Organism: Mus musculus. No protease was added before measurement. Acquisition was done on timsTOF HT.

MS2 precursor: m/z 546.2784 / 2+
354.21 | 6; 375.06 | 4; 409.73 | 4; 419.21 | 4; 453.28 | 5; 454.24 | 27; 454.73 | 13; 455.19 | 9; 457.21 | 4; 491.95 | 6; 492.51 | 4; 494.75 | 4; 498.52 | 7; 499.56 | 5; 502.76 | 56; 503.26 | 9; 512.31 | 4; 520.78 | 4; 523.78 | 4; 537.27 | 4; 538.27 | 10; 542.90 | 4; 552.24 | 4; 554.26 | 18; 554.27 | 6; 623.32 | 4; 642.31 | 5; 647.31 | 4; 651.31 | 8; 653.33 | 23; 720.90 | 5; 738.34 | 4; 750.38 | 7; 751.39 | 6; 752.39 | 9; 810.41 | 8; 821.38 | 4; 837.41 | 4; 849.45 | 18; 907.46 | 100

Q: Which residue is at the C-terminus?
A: Histidine [H].

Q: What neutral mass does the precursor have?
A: Neutral mass: 1090.542 Da; formula: (m/z − 1.00728) × 2.

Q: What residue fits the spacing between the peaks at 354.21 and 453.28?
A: Measured gap 99.07 versus residue mass 99.07: a match to valine (V).

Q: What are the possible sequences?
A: SPPNENVVVH
Est. probability: 99%

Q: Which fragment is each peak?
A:
354.21: y3
453.28: y4
454.24: y8 2+
455.19: int(PNEN)
457.21: int(NENV)
502.76: y9 2+
537.27: parent-H2O 2+
552.24: int(PPNEN)
554.26: int(PNENV)
651.31: int(PPNENV)
653.33: int(PNENVV)
738.34: b7
810.41: y7
837.41: b8
907.46: y8

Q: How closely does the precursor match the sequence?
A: +1.4 ppm, based on a calculated m/z of 546.2776.

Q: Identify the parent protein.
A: Pancreatic alpha-amylase 2a5 (Amy2a5, P00688), residues 58 to 67; number of other genes with the same peptide: 2.

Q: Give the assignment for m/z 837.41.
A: The identity of the m/z 837.41 peak is b8: the first 8 residues (SPPNENVV), charge 1+.